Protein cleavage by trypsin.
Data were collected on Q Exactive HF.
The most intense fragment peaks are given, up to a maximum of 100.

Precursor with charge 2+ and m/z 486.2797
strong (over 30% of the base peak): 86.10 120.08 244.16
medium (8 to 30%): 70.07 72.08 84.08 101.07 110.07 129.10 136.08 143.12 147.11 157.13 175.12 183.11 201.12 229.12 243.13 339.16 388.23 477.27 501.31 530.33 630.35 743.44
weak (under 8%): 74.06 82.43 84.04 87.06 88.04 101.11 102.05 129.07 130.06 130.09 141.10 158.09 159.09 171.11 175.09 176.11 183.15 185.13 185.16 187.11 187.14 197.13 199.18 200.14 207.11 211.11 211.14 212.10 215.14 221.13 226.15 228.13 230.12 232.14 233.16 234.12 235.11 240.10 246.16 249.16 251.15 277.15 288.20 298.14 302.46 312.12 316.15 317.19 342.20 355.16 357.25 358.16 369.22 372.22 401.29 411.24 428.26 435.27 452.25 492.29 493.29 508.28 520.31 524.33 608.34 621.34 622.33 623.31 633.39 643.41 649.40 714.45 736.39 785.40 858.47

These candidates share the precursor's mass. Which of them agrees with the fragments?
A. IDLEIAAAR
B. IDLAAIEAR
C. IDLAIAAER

Candidate A. b and y ions that find a matching peak: 11 for A, 8 for B and 7 for C.

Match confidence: secure
Explained peaks: y1+ +R (175.12), y2+ +A (246.16), y3+ +A (317.19), y4+ +A (388.23), y5+ +I (501.31), y6+ +E (630.35), y7+ +L (743.44), y7++ (372.22), y8+ +D (858.47), b2+ +ID (229.12), b3+ +L (342.20), y1-NH3+ (158.09), b2-H2O+ (211.11), a2+ (201.12), parent-H2O++ (477.27), int. DLE (358.16), imm. E-H2O (84.04), imm. L/I (86.10), imm. D (88.04), imm. E (102.05)